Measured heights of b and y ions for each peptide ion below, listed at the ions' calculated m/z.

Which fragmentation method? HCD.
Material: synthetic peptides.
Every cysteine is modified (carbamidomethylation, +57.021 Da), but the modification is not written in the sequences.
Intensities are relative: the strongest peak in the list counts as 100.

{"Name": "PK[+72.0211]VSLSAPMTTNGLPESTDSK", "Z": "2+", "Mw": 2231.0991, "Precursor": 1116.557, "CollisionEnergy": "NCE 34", "peak_list": [[763.347, 100.0, "y7"], [298.176, 84.8, "b2"], [397.245, 45.5, "b3"], [1477.684, 32.4, "y14"], [484.277, 15.0, "b4"], [537.251, 12.0, "y5"], [933.452, 10.7, "y9"], [234.145, 10.1, "y2"], [1047.495, 9.1, "y10"], [1249.591, 8.8, "y12"], [147.113, 8.5, "y1"], [1548.721, 7.5, "y15"], [597.361, 7.1, "b5"], [1148.543, 6.5, "y11"], [1380.631, 6.0, "y13"], [450.219, 6.0, "y4"], [1835.869, 5.8, "y18"], [349.172, 5.3, "y3"], [876.431, 5.1, "y8"], [755.430, 4.1, "b7"], [684.393, 4.0, "b6"]]}

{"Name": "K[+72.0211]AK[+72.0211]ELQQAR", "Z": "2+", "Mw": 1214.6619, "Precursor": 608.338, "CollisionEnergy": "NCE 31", "peak_list": [[944.516, 100.0, "y7"], [175.119, 86.1, "y1"], [472.277, 54.4, "b3"], [744.400, 50.2, "y6"], [1015.553, 45.4, "y8"], [272.160, 37.7, "b2"], [502.273, 32.8, "y4"], [615.357, 30.8, "y5"], [601.319, 18.4, "b4"], [374.215, 18.4, "y3"], [246.156, 10.5, "y2"], [714.403, 6.1, "b5"], [1041.557, 4.0, "b8"], [842.462, 3.1, "b6"], [521.282, 2.4, "b8++"], [308.182, 1.2, "y5++"], [970.520, 0.2, "b7"]]}

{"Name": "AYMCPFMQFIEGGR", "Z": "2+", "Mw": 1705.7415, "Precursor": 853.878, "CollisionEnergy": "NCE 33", "peak_list": [[1181.577, 100.0, "y10"], [235.108, 46.2, "b2"], [937.456, 19.1, "y8"], [1341.608, 17.9, "y11"], [678.357, 17.7, "y6"], [806.416, 16.2, "y7"], [289.162, 14.1, "y3"], [1084.524, 13.1, "y9"], [366.148, 10.2, "b3"], [418.204, 8.8, "y4"], [1472.648, 6.6, "y12"], [531.289, 6.5, "y5"], [175.119, 6.5, "y1"], [591.292, 6.1, "y10++"], [671.308, 5.9, "y11++"], [526.179, 1.4, "b4"], [232.140, 1.4, "y2"], [770.300, 1.0, "b6"]]}

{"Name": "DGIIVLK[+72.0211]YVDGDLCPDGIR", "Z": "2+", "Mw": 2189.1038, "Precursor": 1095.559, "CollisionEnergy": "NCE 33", "peak_list": [[286.140, 100.0, "b3"], [345.224, 87.6, "y3"], [175.119, 60.8, "y1"], [399.224, 57.1, "b4"], [557.304, 42.8, "y5"], [498.292, 23.3, "b5"], [1002.467, 13.4, "y9"], [173.056, 12.7, "b2"], [1008.503, 9.9, "b18++"], [288.203, 8.8, "y2"]]}

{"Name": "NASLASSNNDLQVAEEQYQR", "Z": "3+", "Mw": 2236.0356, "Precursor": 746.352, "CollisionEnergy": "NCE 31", "peak_list": [[923.422, 100.0, "y7"], [1022.490, 70.7, "y8"], [852.385, 67.0, "y6"], [186.087, 57.0, "b2"], [723.342, 48.5, "y5"], [175.119, 42.4, "y1"], [974.417, 35.0, "b10"], [1150.549, 34.5, "y9"], [594.299, 31.3, "y4"], [466.241, 26.2, "y3"], [457.241, 21.3, "b5"], [303.178, 19.0, "y2"], [386.203, 16.2, "b4"], [273.119, 12.8, "b3"], [1215.560, 9.0, "b12"], [1263.633, 6.6, "y10"], [745.348, 3.1, "b8"], [926.427, 3.0, "y16++"], [1378.660, 3.0, "y11"], [632.320, 2.5, "y10++"], [426.696, 2.1, "y6++"], [689.833, 1.9, "y11++"], [511.749, 1.2, "y8++"], [859.390, 1.2, "b9"], [1492.703, 0.9, "y12"], [1087.501, 0.7, "b11"], [1026.485, 0.6, "y18++"]]}

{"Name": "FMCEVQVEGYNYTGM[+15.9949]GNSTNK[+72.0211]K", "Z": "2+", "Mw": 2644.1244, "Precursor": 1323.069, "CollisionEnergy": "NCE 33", "peak_list": [[649.352, 100.0, "y5"], [279.116, 83.7, "b2"], [347.229, 81.3, "y2"], [820.416, 78.4, "y7"], [562.320, 51.0, "y4"]]}

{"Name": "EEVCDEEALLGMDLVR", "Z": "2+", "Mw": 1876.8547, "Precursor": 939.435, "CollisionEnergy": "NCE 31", "peak_list": [[690.360, 100.0, "y6"], [175.119, 66.6, "y1"], [259.092, 53.3, "b2"], [803.444, 42.8, "y7"], [987.566, 42.2, "y9"], [1245.651, 33.4, "y11"], [502.298, 23.8, "y4"], [916.528, 22.0, "y8"], [387.271, 19.6, "y3"], [274.187, 17.7, "y2"], [1116.608, 17.4, "y10"], [633.339, 17.2, "y5"], [1360.678, 13.5, "y12"], [633.218, 5.3, "b5"], [1619.777, 4.7, "y14"], [1075.425, 3.7, "b9"], [518.192, 1.7, "b4"]]}

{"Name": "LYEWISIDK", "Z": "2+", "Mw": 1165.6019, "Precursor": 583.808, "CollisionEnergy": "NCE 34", "peak_list": [[890.462, 100.0, "y7"], [462.256, 97.6, "y4"], [761.419, 55.6, "y6"], [277.155, 52.2, "b2"], [575.340, 42.4, "y5"], [262.140, 41.8, "y2"], [1053.525, 36.5, "y8"], [147.113, 26.4, "y1"], [375.224, 21.4, "y3"], [406.197, 11.2, "b3"], [592.277, 8.1, "b4"], [705.361, 3.1, "b5"]]}

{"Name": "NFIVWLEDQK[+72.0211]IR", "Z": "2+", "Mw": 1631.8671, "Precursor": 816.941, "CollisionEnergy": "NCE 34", "peak_list": [[1159.611, 100.0, "y8"], [375.203, 88.6, "b3"], [262.119, 72.9, "b2"], [1258.679, 70.8, "y9"], [973.531, 53.9, "y7"], [860.447, 40.9, "y6"], [616.378, 37.5, "y4"], [731.405, 22.3, "y5"], [175.119, 21.9, "y1"], [1371.763, 15.8, "y10"], [474.271, 9.1, "b4"], [288.203, 8.3, "y2"], [488.319, 6.2, "y3"], [660.350, 4.9, "b5"]]}

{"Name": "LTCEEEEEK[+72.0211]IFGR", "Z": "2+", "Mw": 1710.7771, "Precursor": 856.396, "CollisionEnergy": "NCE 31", "peak_list": [[950.494, 100.0, "y7"], [379.209, 88.8, "y3"], [821.452, 87.0, "y6"], [175.119, 67.6, "y1"], [232.140, 67.3, "y2"], [1208.579, 66.1, "y9"], [492.293, 41.4, "y4"], [1337.622, 37.9, "y10"], [1079.537, 32.2, "y8"], [692.409, 29.2, "y5"], [762.297, 15.0, "b6"], [215.139, 13.7, "b2"], [504.212, 7.5, "b4"], [799.854, 6.6, "y12++"]]}

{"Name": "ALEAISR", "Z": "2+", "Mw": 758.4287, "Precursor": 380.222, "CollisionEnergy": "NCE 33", "peak_list": [[575.315, 100.0, "y5"], [446.272, 56.9, "y4"], [175.119, 39.8, "y1"], [185.128, 27.7, "b2"], [262.151, 19.0, "y2"], [375.235, 14.9, "y3"], [314.171, 6.5, "b3"], [688.399, 4.2, "y6"]]}

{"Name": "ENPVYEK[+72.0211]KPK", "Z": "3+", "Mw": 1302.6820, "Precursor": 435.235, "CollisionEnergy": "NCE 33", "peak_list": [[864.483, 100.0, "y6"], [244.166, 51.4, "y2"], [572.377, 33.2, "y4"], [530.805, 32.3, "y8++"], [701.419, 32.0, "y5"], [432.745, 28.1, "y6++"], [963.551, 24.2, "y7"], [372.261, 19.8, "y3"], [147.113, 15.1, "y1"], [286.692, 12.9, "y4++"], [482.279, 11.8, "y7++"], [244.093, 9.4, "b2"], [440.214, 1.5, "b4"], [341.146, 1.1, "b3"]]}

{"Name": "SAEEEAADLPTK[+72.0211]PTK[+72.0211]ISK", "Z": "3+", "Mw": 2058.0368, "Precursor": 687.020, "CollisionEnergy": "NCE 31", "peak_list": [[745.445, 100.0, "y6"], [572.335, 64.6, "y9++"], [159.076, 39.2, "b2"], [147.113, 25.3, "y1"], [1143.662, 24.5, "y9"], [417.162, 20.9, "b4"], [648.393, 14.9, "y5"], [803.305, 12.6, "b8"], [1046.609, 11.2, "y8"], [628.877, 10.8, "y10++"], [347.229, 10.1, "y3"], [916.389, 10.0, "b9"], [373.226, 9.6, "y6++"], [288.119, 9.4, "b3"], [617.241, 8.6, "b6"], [234.145, 7.9, "y2"], [945.562, 7.3, "y7"], [757.427, 3.9, "y13++"], [546.204, 3.4, "b5"], [547.345, 2.6, "y4"], [1256.746, 2.3, "y10"], [1371.773, 0.7, "y11"]]}

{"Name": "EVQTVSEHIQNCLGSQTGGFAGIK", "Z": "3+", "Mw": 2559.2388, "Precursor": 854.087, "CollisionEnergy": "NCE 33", "peak_list": [[1022.527, 100.0, "y11"], [147.113, 76.3, "y1"], [750.414, 58.7, "y8"], [1023.511, 52.7, "b9"], [649.367, 50.0, "y7"], [1135.611, 34.4, "y12"], [965.505, 32.0, "y10"], [388.255, 29.4, "y4"], [229.118, 25.2, "b2"], [317.218, 21.9, "y3"], [1537.743, 19.3, "y15"], [357.177, 18.8, "b3"], [1409.684, 17.1, "y14"], [592.345, 15.6, "y6"], [878.473, 14.8, "y9"], [535.324, 14.1, "y5"], [1538.727, 12.4, "b13"], [894.446, 12.1, "y17++"], [910.427, 12.1, "b8"], [1002.484, 11.0, "y19++"], [1102.542, 10.9, "y21++"], [1265.612, 9.8, "b11"], [1295.641, 9.7, "y13"], [260.197, 6.9, "y2"], [1425.643, 6.6, "b12"]]}